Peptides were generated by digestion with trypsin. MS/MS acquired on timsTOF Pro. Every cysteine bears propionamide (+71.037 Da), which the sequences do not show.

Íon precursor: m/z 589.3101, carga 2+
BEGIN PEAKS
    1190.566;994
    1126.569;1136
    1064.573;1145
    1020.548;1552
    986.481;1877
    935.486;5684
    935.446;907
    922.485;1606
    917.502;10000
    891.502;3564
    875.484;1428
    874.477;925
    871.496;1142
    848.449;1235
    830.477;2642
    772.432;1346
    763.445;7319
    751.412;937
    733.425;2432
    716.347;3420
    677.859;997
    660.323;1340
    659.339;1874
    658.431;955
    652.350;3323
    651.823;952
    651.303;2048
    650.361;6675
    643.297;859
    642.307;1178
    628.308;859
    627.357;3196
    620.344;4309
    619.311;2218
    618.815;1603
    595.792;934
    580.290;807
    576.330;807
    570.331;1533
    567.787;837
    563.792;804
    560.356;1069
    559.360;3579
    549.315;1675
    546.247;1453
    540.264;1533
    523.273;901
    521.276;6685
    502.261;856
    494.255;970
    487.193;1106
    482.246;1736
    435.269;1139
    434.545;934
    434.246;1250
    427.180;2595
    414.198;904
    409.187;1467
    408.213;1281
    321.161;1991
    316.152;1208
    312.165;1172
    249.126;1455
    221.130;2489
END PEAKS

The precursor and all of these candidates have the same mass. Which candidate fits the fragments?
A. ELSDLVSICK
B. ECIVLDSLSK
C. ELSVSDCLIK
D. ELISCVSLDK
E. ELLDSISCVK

Option: A; peptide: ELSDLVSICK. The counts of b and y ions that match are 7 for A, 0 for B, 2 for C, 1 for D and 2 for E.

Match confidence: near certain, 99%
Peak annotations:
mz,ion
321.16,y2
434.25,y3
521.28,y4
620.34,y5
733.43,y6
848.45,y7
935.49,y8
427.18,b4-H2O
540.26,b5-H2O
316.15,internal LSD
Probable co-eluting peptide: SAEQLTNFLR (2+, m/z 589.81): y3 435.27, y4 549.32, y5 650.36, y6 763.45, y7 891.50, y8 1020.55